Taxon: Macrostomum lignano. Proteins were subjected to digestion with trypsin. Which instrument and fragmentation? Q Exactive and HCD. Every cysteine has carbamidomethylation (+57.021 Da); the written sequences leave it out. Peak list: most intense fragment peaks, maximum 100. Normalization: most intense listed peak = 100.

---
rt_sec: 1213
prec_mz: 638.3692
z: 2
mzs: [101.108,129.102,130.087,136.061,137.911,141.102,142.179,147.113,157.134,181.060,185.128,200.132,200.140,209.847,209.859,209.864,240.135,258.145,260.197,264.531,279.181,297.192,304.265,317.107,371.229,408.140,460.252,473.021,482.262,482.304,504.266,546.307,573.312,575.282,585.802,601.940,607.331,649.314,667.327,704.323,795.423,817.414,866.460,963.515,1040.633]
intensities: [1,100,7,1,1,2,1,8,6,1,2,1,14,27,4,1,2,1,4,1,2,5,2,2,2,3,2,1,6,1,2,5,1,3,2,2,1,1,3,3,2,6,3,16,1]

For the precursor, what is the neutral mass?
Take the m/z, subtract 1.00728, multiply what remains by 2, and you get 1274.724 Da.

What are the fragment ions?
147.11 is y1 +K | 260.20 is y2 +I | 504.27 is y4 +DE | 667.33 is y5 +Y | 795.42 is y6 +K | 866.46 is y7 +A | 963.52 is y8 +P | 482.26 is y8 2+ | 546.31 is y9 2+ +K | 185.13 is b2 +LA | 129.10 is y1-H2O | 130.09 is y1-NH3 | 371.23 is y3-H2O | 649.31 is y5-H2O | 573.31 is y10-NH3 2+ | 157.13 is a2 | 297.19 is int. AKP | 408.14 is int. YDE | 460.25 is int. PAKY | 575.28 is int. PAKYD | 704.32 is int. PAKYDE | 101.11 is K immonium

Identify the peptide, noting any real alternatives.
LAKPAKYDEIK, 99%